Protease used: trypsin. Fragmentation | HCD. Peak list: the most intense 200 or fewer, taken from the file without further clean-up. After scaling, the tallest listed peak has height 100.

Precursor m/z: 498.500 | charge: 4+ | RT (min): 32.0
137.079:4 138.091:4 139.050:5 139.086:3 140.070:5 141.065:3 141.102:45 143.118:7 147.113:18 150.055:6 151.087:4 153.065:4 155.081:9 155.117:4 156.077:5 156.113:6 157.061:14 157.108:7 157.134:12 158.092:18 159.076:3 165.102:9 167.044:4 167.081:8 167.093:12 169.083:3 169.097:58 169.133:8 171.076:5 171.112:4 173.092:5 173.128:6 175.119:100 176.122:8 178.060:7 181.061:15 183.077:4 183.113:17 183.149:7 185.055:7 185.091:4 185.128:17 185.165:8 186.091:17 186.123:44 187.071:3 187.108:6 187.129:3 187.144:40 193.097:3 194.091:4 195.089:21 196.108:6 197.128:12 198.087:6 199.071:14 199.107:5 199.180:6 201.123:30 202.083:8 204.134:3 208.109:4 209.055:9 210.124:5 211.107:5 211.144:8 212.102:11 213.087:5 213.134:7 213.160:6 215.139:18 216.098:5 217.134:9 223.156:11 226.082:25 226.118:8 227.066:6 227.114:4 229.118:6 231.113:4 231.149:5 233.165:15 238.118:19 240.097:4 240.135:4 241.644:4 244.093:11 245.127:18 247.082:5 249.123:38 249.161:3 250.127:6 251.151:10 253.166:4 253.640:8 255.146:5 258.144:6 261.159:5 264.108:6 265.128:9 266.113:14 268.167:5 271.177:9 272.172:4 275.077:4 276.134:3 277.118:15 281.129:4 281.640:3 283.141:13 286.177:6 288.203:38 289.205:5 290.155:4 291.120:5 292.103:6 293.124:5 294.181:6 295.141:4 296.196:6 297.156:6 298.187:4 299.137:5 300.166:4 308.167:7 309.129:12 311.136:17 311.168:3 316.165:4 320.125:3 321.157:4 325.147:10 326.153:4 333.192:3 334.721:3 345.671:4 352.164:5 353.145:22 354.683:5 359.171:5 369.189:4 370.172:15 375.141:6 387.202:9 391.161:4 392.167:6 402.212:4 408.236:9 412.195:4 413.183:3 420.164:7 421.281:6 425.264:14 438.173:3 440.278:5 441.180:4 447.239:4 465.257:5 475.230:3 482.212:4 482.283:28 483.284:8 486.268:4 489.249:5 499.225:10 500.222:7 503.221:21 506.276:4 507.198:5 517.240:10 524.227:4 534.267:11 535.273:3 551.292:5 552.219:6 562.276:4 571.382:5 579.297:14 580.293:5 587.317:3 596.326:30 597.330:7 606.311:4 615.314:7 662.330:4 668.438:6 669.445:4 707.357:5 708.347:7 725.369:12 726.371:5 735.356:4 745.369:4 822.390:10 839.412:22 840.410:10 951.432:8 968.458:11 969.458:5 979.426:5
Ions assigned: y1 +R = 175.119, y2 +I = 288.203, y3 +H = 425.264, y3++ = 213.134, y4 +G = 482.283, y4++ = 241.644, y5 +N = 596.326, y6 +E = 725.369, y7 +N = 839.412, y8 +E = 968.458, b3 +[Carbamidomethyl]-SNK = 387.202, b4 +F = 534.267, b5 +Q = 662.330, y1-H2O = 157.108, y1-NH3 = 158.092, y2-NH3 = 271.177, y3-NH3 = 408.236, y4-NH3 = 465.257, y5-NH3 = 579.297, y5-NH3++ = 290.155, y6-H2O = 707.357, y6-NH3 = 708.347, y7-NH3 = 822.390, y8-NH3 = 951.432, b3-H2O = 369.189, b3-NH3 = 370.172, b4-NH3 = 517.240, b6-H2O = 745.369, a4 = 506.276, int NGH = 309.129, int FEN = 391.161, int ENGH = 438.173, y1 isotope = 176.122, y2 isotope = 289.205, y4 isotope = 483.284, b4 isotope = 535.273, y5 isotope = 597.330, y6 isotope = 726.371, y7 isotope = 840.410, y8 isotope = 969.458
Likeliest peptide: [Carbamidomethyl]-SNKFQTLFENENGHIR
Conf.: 0.45
Competing matches: SNK[Carbamidomethyl]FQTLFENENGHIR [0.40]
Measured neutral mass: 1989.971 Da